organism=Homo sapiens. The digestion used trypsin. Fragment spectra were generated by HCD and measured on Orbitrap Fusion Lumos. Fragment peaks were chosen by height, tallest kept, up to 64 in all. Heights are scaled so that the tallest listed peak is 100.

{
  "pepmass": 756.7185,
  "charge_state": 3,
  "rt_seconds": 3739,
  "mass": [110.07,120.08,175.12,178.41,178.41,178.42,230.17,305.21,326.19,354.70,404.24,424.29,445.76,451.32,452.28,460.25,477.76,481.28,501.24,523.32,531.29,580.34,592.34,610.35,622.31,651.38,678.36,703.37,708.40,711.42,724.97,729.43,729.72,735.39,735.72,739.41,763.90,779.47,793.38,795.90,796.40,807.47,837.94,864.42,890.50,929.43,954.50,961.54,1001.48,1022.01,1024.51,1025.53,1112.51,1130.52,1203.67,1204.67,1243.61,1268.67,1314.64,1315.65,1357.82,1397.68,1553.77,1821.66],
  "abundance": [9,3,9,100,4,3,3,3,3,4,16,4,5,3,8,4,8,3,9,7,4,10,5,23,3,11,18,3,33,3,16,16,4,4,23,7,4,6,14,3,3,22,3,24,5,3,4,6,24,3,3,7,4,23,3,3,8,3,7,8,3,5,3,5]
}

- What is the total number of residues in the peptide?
  It contains 19 residues.

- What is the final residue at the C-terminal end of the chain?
  Arginine, i.e. R.

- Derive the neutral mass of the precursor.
  2267.134 Da, found by subtracting 1.00728 from the m/z and multiplying the difference by 3.

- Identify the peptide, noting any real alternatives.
  - [TMTpro]-FGAAGVM[Oxidation]AIEHADFAGVER - 0.98

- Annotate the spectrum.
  {"110.07": "immonium H", "120.08": "immonium F", "175.12": "y1", "305.21": "whole tag", "424.29": "a1", "452.28": "b1", "460.25": "y4", "501.24": "y9 2+", "531.29": "y5", "580.34": "b3", "622.31": "y11 2+", "651.38": "b4", "678.36": "y6", "708.40": "b5", "735.39": "p-CH4SO 3+", "779.47": "a6", "793.38": "y7", "795.90": "b13 2+", "796.40": "b13 2+ isotope", "807.47": "b6", "864.42": "y8", "890.50": "b7-CH4SO", "954.50": "b7", "961.54": "b8-CH4SO", "1001.48": "y9", "1025.53": "b8", "1112.51": "y10-H2O", "1130.52": "y10", "1203.67": "b10-CH4SO", "1204.67": "b10-CH4SO isotope", "1243.61": "y11", "1314.64": "y12", "1315.65": "y12 isotope", "1397.68": "y13-CH4SO", "1553.77": "y15-CH4SO"}

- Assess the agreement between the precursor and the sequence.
  Expected m/z 756.7183; deviation +0.3 ppm.

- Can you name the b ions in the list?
  b1, b3, b4, b5, b6, b7, b8 and b13.

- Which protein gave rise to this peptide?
  T-complex protein 1 subunit beta (CCT2, P78371), residues 304 to 322.